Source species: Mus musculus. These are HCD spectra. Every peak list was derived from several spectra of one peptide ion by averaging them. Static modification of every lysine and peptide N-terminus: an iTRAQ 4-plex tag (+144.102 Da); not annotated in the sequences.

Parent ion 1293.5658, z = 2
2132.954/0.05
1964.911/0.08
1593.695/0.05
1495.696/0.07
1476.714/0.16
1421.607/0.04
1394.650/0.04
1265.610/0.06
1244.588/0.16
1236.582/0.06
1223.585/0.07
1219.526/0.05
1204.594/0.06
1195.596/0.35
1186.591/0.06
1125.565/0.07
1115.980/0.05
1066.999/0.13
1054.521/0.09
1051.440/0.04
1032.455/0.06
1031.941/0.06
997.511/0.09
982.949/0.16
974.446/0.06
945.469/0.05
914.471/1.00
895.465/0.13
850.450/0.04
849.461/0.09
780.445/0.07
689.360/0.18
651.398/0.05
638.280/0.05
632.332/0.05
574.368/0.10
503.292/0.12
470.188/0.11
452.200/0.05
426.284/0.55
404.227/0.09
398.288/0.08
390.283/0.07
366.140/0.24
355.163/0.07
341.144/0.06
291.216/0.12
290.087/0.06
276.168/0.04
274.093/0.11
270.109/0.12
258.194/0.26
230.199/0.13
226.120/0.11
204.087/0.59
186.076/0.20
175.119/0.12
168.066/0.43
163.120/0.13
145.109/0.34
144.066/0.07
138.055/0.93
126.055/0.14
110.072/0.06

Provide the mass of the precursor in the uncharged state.
Neutral mass = 2 × (m/z − 1.00728) = 2585.117 Da.

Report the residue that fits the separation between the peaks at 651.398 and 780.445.
The residue matching the gap of 129.047 is glutamate (E), residue mass 129.043.

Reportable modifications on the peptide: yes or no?
Yes, the following: phosphorylation on S10 and phosphorylation on T14.

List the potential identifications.
LPAPQEDTAS[Phospho]EAGT[Phospho]PQGEVQTR
Confidence in the match: highly likely
Close rivals: LPAPQEDT[Phospho]ASEAGT[Phospho]PQGEVQTR (less likely)
The fragments leave the site open.

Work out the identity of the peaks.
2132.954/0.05 n/a
1964.911/0.08 n/a
1593.695/0.05 y15-H3PO4
1495.696/0.07 n/a
1476.714/0.16 n/a
1421.607/0.04 y13-H3PO4
1394.650/0.04 n/a
1265.610/0.06 b11-H3PO4
1244.588/0.16 prec-H3PO4++
1236.582/0.06 n/a
1223.585/0.07 n/a
1219.526/0.05 n/a
1204.594/0.06 n/a
1195.596/0.35 n/a
1186.591/0.06 n/a
1125.565/0.07 y11-H3PO4
1115.980/0.05 y21-H3PO4++
1066.999/0.13 n/a
1054.521/0.09 y10-H3PO4
1051.440/0.04 n/a
1032.455/0.06 y19-H3PO4++ 13C
1031.941/0.06 y19-H3PO4++
997.511/0.09 y9-H3PO4
982.949/0.16 n/a
974.446/0.06 n/a
945.469/0.05 n/a
914.471/1.00 y8
895.465/0.13 b7
850.450/0.04 n/a
849.461/0.09 n/a
780.445/0.07 b6
689.360/0.18 y6
651.398/0.05 b5
638.280/0.05 internal PAPQED
632.332/0.05 y5
574.368/0.10 n/a
503.292/0.12 y4
470.188/0.11 internal PQED
452.200/0.05 n/a
426.284/0.55 b3
404.227/0.09 y3
398.288/0.08 a3
390.283/0.07 n/a
366.140/0.24 n/a
355.163/0.07 internal PQE
341.144/0.06 n/a
291.216/0.12 n/a
290.087/0.06 n/a
276.168/0.04 y2
274.093/0.11 n/a
270.109/0.12 n/a
258.194/0.26 b1
230.199/0.13 a1
226.120/0.11 n/a
204.087/0.59 n/a
186.076/0.20 n/a
175.119/0.12 y1
168.066/0.43 n/a
163.120/0.13 n/a
145.109/0.34 tag ion
144.066/0.07 n/a
138.055/0.93 n/a
126.055/0.14 n/a
110.072/0.06 n/a

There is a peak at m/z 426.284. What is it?
The peak at m/z 426.284 belongs to b3, i.e. the first 3 residues (LPA), charge 1+.